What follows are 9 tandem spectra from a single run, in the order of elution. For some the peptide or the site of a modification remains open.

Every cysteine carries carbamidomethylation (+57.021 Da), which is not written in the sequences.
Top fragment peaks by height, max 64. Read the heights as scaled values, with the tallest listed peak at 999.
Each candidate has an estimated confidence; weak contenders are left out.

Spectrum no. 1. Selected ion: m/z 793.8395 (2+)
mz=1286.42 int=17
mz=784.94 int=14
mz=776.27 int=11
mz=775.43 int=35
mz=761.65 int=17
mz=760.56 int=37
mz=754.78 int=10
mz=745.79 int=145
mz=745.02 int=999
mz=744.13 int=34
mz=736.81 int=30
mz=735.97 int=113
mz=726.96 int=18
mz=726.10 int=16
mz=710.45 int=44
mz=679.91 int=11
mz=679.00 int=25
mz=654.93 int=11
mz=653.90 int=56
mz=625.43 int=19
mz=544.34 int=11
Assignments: 544.34: y(5), 760.56: y(7) +SE, 653.90: y(13)++, 710.45: y(14)++ +L, 745.02: precursor-H3PO4++, 761.65: y(7) M+1
Proposed sequence: S(ph)LGSGESESESRPGK
Confidence: probable, 90%
Share of listed intensity explained: 70%
Source protein: Regulator of G-protein signaling 14 (Rgs14, P97492)
Protein positions: 289-303

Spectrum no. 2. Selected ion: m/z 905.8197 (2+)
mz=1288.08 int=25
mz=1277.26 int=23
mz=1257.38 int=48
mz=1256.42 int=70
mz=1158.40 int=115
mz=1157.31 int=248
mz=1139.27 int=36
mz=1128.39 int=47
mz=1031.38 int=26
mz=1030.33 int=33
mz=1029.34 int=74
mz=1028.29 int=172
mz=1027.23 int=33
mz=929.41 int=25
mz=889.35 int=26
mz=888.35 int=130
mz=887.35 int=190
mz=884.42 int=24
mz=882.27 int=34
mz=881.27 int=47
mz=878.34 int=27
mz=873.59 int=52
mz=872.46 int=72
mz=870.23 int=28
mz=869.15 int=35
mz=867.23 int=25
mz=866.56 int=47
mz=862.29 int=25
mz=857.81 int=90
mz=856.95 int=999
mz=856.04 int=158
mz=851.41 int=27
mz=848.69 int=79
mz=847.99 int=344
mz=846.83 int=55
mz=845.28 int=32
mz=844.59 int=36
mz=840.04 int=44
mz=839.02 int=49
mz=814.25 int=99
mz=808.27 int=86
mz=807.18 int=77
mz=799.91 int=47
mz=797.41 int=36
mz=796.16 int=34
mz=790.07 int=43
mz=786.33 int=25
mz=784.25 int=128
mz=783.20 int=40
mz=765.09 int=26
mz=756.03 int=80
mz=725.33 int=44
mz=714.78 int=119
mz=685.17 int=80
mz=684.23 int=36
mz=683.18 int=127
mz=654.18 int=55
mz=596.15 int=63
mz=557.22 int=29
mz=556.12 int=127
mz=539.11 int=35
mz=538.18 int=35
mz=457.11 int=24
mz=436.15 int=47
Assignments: 436.15: y(4), 596.15: y(5) +C, 683.18: y(6) +S, 784.25: y(7) +T, 1028.29: y(9) +ED, 1157.31: y(10) +E, 1256.42: y(11) +V, 847.99: y(15)++, 654.18: b(6), 783.20: b(7) +E, 1027.23: b(9) +ED, 1128.39: b(10) +T, 881.27: y(8)-H2O, 1139.27: y(10)-H2O, 756.03: y(14)-H3PO4++, 457.11: b(5)-H3PO4, 538.18: b(5)-NH3, 556.12: b(6)-H3PO4, 685.17: b(7)-H3PO4, 765.09: b(7)-H2O, 814.25: b(8)-H3PO4, 929.41: b(9)-H3PO4, 1030.33: b(10)-H3PO4, 1277.26: b(12)-H3PO4, 856.95: precursor-H3PO4++, 557.22: b(6)-H3PO4 M+1, 684.23: y(6) M+1, 1029.34: y(9) M+1, 1031.38: b(10)-H3PO4 M+1, 1158.40: y(10) M+1, 1257.38: y(11) M+1
Proposed sequence: DSGS(ph)QVEEDTSCSDSK
Confidence: favoured, 80%
Next best: DS(ph)GSQVEEDTSCSDSK - outside chance, 20%
These differ only in where the modification sits.
Source protein: 3',5'-cyclic-AMP phosphodiesterase 4D (Pde4d, Q01063)
Protein positions: 690-705

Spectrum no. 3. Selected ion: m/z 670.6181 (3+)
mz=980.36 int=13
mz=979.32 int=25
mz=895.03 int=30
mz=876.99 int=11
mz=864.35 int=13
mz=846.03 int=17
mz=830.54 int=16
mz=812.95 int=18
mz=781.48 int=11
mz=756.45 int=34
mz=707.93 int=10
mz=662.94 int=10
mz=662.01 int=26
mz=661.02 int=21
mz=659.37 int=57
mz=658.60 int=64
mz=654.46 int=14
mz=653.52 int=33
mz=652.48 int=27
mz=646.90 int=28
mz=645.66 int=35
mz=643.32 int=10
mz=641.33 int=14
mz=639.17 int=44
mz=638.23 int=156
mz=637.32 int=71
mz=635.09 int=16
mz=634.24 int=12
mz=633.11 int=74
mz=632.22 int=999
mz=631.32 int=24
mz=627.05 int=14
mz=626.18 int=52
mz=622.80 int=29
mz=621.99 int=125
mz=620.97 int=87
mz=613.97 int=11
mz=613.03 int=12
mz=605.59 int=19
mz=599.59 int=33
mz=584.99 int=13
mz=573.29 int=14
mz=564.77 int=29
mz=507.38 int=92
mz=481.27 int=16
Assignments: 507.38: y(8)++, 564.77: y(9)++ +D, 756.45: y(12)++ +S(ph)TD
Proposed sequence: EQKLS(ph)TDDLKT(ph)EEEGK
Confidence: favoured, 70%
Next best: EQKLST(ph)DDLKT(ph)EEEGK - outside chance, 15%
These differ only in where the modification sits.
Source protein: Sodium channel regulatory subunit beta-2 (Scn2b, Q56A07)
Protein positions: 188-203

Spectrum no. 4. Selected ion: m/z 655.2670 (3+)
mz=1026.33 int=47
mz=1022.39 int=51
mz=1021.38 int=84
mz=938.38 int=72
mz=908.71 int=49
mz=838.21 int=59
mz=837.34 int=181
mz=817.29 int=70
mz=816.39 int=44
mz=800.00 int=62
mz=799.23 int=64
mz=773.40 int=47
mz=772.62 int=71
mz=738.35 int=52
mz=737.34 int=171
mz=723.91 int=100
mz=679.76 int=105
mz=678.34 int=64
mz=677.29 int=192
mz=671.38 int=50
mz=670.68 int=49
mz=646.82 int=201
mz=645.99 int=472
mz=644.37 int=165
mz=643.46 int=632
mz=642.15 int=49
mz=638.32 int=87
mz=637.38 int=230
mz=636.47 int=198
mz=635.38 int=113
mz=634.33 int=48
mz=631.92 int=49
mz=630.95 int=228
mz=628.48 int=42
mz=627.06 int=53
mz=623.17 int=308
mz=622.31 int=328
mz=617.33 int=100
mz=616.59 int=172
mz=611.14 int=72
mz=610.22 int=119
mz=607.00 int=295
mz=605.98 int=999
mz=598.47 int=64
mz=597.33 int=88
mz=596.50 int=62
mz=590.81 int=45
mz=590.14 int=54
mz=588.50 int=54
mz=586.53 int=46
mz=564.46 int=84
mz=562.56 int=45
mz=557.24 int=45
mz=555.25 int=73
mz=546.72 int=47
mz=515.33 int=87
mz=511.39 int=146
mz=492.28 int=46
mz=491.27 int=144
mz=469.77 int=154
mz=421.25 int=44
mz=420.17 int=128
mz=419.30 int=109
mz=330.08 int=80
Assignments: 420.17: y(4), 491.27: y(5) +A, 677.29: y(7) +AD, 837.34: y(8) +C, 419.30: y(8)++, 938.38: y(9) +T, 469.77: y(9)++, 605.98: y(11)++ +SW, 799.23: y(15)++, 1026.33: b(9), 564.46: b(10)++ +T, 679.76: b(12)++ +CA, 737.34: b(13)++ +D, 816.39: b(15)++ +AS, 597.33: y(11)-H2O++, 515.33: b(10)-H3PO4++, 635.38: b(11)-H2O++, 630.95: b(12)-H3PO4++, 723.91: b(14)-H3PO4++, 610.22: a(6), 622.31: precursor-H3PO4+++, 421.25: y(4) M+1, 492.28: y(5) M+1, 678.34: y(7) M+1, 838.21: y(8) M+1
Proposed sequence: AKS(ph)PSSDSWTCADASTGR
Confidence: favoured, 80%
Next best: AKSPS(ph)SDSWTCADASTGR - outside chance, 10%; AKSPSS(ph)DSWTCADASTGR - outside chance, 5%
These differ only in where the modification sits.
Source protein: ADP-ribosylation factor GTPase-activating protein 1 (Arfgap1, Q9EPJ9)
Protein positions: 340-357

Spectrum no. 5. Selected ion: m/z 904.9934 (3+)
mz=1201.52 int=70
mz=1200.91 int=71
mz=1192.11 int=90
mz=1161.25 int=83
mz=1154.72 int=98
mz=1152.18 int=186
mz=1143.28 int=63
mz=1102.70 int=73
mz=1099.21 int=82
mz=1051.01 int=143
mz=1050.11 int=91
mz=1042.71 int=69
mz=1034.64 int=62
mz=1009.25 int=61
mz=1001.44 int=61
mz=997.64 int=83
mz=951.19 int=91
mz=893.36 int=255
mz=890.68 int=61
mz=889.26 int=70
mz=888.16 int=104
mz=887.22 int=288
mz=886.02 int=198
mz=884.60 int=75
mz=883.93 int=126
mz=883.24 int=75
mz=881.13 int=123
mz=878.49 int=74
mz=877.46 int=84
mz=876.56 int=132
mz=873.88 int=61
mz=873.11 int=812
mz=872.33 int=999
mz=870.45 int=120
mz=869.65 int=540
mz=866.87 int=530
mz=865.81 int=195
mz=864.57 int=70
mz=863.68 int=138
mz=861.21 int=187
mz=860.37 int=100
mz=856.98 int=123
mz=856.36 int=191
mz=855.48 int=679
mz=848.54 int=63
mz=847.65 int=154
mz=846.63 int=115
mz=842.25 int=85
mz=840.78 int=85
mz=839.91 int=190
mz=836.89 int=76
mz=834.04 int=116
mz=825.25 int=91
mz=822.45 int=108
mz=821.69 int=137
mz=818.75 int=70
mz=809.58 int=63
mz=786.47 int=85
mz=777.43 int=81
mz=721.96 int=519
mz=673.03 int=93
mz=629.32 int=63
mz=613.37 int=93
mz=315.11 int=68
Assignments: 721.96: y(12)++, 786.47: y(13)++ +E, 951.19: y(16)++ +EEA, 866.87: y(22)+++, 673.03: y(12)-H3PO4++ or y(17)+++, 821.69: y(14)++ or b(15)-H3PO4++, 1050.11: b(18)++ or y(18)-H2O++, 872.33: precursor-H3PO4+++
Proposed sequence: DGS(ph)EQTDEEAEGPFS(ph)DDEMVTHK
Confidence: outside chance, 25%
Next best: DGSEQT(ph)DEEAEGPFS(ph)DDEMVTHK - outside chance, 15%; DGSEQT(ph)DEEAEGPFSDDEMVT(ph)HK - outside chance, 10%; DGS(ph)EQTDEEAEGPFSDDEMVT(ph)HK - outside chance, 10%
These differ only in where the modification sits.

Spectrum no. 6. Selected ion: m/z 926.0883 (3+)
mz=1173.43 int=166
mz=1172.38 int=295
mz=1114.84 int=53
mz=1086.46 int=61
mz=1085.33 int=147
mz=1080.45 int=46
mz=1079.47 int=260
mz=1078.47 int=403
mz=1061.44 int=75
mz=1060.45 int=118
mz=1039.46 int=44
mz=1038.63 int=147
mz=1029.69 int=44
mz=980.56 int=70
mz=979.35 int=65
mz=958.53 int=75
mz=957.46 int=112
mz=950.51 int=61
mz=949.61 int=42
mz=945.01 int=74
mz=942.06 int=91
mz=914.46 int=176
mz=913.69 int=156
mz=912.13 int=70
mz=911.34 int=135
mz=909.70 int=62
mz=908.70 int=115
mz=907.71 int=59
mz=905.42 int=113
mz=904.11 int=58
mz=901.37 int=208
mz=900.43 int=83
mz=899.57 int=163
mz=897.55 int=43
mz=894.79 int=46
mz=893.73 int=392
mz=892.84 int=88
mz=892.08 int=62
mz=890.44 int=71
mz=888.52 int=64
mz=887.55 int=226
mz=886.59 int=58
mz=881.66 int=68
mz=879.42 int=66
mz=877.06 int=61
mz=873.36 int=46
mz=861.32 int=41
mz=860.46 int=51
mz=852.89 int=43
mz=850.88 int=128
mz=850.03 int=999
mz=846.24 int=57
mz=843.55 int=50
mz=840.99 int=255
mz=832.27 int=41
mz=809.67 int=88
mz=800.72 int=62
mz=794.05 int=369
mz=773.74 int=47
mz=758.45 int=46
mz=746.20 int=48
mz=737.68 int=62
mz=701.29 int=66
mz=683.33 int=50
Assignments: 1085.33: y(9), 1172.38: y(10) +S, 850.03: y(16)++, 899.57: y(17)++ +V, 1038.63: y(19)++ +DY, 701.29: b(7), 979.35: b(9) +DY, 1078.47: b(10) +V, 840.99: y(16)-H2O++, 1060.45: b(10)-H2O, 794.05: b(16)-H2O++, 893.73: precursor-H3PO4+++, 1079.47: b(10) M+1, 1086.46: y(9) M+1, 1173.43: y(10) M+1
Proposed sequence: TEATQGLDYVPSAGTISPTS(ph)SLEEDK
Confidence: uncertain, 40%
Next best: TEATQGLDYVPSAGTISPTSS(ph)LEEDK - outside chance, 25%; TEATQGLDYVPSAGTIS(ph)PTSSLEEDK - outside chance, 15%; TEATQGLDYVPSAGTISPT(ph)SSLEEDK - outside chance, 5%
These differ only in where the modification sits.
Source protein: Microtubule-associated protein 1A (Map1a, Q9QYR6)
Protein positions: 879-904

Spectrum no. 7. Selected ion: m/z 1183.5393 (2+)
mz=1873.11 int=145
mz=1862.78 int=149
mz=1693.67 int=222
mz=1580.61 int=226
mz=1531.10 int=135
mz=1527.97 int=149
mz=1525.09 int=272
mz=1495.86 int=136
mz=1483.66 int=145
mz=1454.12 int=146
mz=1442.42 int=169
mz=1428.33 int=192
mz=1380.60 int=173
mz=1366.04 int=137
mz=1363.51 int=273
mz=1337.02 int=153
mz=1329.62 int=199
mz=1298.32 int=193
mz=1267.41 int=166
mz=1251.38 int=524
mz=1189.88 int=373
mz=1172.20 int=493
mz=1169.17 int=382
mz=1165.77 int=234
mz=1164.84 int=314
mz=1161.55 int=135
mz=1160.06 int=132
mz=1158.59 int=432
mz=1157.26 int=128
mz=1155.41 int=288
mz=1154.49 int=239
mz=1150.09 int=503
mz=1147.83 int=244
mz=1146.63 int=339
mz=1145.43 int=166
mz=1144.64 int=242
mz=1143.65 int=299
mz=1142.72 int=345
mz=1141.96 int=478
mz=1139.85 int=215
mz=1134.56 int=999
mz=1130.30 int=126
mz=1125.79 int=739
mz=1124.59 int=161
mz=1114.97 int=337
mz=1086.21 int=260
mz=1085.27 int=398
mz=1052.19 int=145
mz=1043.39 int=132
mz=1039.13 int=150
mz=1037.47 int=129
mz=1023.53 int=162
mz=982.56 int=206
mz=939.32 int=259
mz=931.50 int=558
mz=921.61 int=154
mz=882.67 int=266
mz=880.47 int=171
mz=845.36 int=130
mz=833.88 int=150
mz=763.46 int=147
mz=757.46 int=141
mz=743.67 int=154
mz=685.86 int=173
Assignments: 1037.47: y(9), 1380.60: y(13), 1580.61: y(15) +SL, 1693.67: y(16) +L, 931.50: y(18)++ +PA, 1329.62: b(13), 939.32: y(9)-H3PO4, 1154.49: y(12)-H3PO4, 1363.51: y(13)-NH3, 845.36: a(8), 882.67: y(18)-H3PO4++ or y(17)++, 1134.56: precursor-H3PO4++
Proposed sequence: DEFLPALSLQSGALGGS(ph)SES(ph)LK
Confidence: outside chance, 30%
Next best: DEFLPALSLQSGALGGS(ph)S(ph)ESLK - outside chance, 30%; DEFLPALSLQSGALGGSS(ph)ES(ph)LK - outside chance, 20%
These differ only in where the modification sits.

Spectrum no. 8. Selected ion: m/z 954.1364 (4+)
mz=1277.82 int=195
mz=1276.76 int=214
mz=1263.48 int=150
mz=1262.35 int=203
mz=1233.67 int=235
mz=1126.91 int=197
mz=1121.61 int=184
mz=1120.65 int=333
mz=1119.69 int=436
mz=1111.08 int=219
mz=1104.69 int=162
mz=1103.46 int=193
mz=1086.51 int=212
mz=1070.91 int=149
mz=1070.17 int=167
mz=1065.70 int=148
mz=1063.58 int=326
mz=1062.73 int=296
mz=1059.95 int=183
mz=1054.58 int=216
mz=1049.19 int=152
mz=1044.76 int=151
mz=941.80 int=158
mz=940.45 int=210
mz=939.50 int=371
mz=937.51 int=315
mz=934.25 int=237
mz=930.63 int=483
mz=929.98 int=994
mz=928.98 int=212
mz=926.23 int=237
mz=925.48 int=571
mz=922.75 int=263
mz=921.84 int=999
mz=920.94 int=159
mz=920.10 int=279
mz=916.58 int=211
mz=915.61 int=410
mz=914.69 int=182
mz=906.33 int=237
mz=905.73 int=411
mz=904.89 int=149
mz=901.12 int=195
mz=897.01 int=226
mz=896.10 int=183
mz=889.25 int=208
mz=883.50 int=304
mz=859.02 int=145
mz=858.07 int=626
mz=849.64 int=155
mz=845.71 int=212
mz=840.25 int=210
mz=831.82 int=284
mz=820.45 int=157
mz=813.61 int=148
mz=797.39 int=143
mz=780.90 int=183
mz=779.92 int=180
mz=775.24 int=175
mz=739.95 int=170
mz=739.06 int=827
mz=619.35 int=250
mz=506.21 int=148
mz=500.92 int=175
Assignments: 506.21: y(4), 619.35: y(5) +L, 500.92: y(9)++, 739.06: y(13)++, 858.07: y(15)++ +GT(ph), 939.50: y(16)++ +Y, 1119.69: y(19)++ +LCS, 1276.76: y(23)++, 1262.35: b(11), 925.48: b(17)++, 929.98: precursor-H3PO4++++, 1263.48: b(11) M+1
Proposed sequence: AEEEECENDGVGGSLLCSYGT(ph)PPDS(ph)PGNLLSFPR
Confidence: favoured, 75%
Next best: AEEEECENDGVGGSLLCS(ph)YGTPPDS(ph)PGNLLSFPR - outside chance, 10%
These differ only in where the modification sits.

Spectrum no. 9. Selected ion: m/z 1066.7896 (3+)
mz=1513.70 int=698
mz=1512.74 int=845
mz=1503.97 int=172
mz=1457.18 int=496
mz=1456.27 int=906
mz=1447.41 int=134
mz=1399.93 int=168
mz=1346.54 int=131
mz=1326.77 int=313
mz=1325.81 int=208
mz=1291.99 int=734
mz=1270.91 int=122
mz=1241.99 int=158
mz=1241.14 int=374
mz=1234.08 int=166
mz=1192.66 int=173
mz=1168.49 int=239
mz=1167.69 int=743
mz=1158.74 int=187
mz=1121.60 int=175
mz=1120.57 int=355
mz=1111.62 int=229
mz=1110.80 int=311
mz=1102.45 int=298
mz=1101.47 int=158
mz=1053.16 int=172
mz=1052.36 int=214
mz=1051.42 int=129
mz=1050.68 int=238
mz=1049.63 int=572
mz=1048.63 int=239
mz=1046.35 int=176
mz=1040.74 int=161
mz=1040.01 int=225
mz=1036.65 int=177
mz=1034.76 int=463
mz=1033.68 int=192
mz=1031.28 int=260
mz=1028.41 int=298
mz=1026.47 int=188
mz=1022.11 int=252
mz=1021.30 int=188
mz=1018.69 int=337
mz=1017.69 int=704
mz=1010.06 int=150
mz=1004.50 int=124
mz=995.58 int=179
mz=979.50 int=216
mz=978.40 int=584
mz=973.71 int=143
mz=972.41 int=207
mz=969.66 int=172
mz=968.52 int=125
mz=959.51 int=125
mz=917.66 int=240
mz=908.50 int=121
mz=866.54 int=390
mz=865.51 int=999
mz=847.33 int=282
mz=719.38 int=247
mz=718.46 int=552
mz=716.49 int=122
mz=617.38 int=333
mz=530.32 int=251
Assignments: 530.32: y(4), 617.38: y(5) +S, 718.46: y(6) +T, 865.51: y(7) +F, 978.40: y(8) +L, 1049.63: y(9) +A, 1120.57: y(10) +A, 1270.91: y(23)++, 972.41: b(8), 1101.47: b(9) +E, 917.66: b(15)++, 1004.50: b(17)++ +SS, 1040.01: b(18)++ +A, 1110.80: b(20)++ +AA, 1167.69: b(21)++ +L, 1241.14: b(22)++ +F, 1291.99: b(23)++ +T, 1456.27: b(26)++ +SEL, 1512.74: b(27)++ +L, 908.50: b(15)-H2O++, 995.58: b(17)-H2O++, 1026.47: b(19)-H3PO4++, 719.38: y(6) M+1, 866.54: y(7) M+1, 979.50: y(8) M+1, 1050.68: y(9) M+1, 1121.60: y(10) M+1
Proposed sequence: VYQTS(ph)PTDEDEEDDESSAAALFTSELLR
Confidence: uncertain, 60%
Next best: VY(ph)QTSPTDEDEEDDESSAAALFTSELLR - outside chance, 15%; VYQT(ph)SPTDEDEEDDESSAAALFTSELLR - outside chance, 5%
These differ only in where the modification sits.

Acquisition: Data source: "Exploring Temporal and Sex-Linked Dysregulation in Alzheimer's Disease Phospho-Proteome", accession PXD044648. Material from Mus musculus was analysed. Global hippocampal phosphoproteome profiling of the 5XFAD familial Alzheimer's disease mouse model versus wild-type mice across three ages (three, six and nine months) with equal numbers of males and females. These runs belong to the nine-month time point. Conditions of this sample: material: hippocampus; time: 9 months of age; extract: TiO2-enriched phosphopeptides. The enzyme used for digestion was trypsin. Setup: LTQ Orbitrap Elite, CID. Expect fragment mass errors of up to 0.5 m/z.